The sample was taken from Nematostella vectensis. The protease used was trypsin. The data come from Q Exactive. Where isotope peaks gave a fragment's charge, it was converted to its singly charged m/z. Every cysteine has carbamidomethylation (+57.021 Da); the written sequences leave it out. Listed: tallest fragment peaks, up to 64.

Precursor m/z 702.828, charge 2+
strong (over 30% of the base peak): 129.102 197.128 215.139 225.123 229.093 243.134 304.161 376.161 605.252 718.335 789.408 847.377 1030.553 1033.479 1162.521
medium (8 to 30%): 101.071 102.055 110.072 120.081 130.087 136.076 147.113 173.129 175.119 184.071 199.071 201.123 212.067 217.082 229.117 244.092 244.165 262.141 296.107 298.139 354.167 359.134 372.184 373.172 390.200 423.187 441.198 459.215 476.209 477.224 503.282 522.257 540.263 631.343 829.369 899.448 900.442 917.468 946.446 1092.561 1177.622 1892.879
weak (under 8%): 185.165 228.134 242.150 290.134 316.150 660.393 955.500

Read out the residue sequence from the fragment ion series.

Precursor neutral mass is 1403.641 Da (m/z 702.828, charge state 2+).

y series read C-terminus first; origin at water plus a proton (19.018):
y1 175.119: +156.101 = R
y2 304.161: +129.042 = E
y4 476.209: +172.048 = a gap that may be D + G (this step gives no order)
y5 605.252: +129.043 = E
y6 718.335: +113.083 = L/I
y7 847.377: +129.042 = E
y8 946.446: +99.069 = V
y9 1033.479: +87.033 = S
y10 1162.521: +129.042 = E
Taking the last y ion from MH+ leaves 242.13 = a gap that may be E + L/I, or K + N (this step gives no order)

Together the steps give [242.13]ESVELE[172.048]ER, with each open stretch written as its mass. L = Leu or Ile.

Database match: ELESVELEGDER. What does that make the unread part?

Gap 242.13 -> EL (242.127)
Gap 172.048 -> GD (172.048)
Calculated mass 1403.642 Da; observed 1403.641 Da.

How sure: almost certain, 99%
Assignments: y1+ at 175.12, y2+ at 304.16, y4+ at 476.21, y5+ at 605.25, y6+ at 718.34, y7+ at 847.38, y8+ at 946.45, y9+ at 1033.48, y10+ at 1162.52, b2+ at 243.13, y7-H2O+ at 829.37, b2-H2O+ at 225.12, b3-H2O+ at 354.17, b4-H2O+ at 441.20, b5-H2O+ at 540.26, a1+ at 102.06, a2+ at 215.14, internal ES-H2O at 199.07, internal VE-CO at 201.12, internal ES at 217.08, internal VE at 229.12, internal ESV-H2O at 298.14, internal ESV at 316.15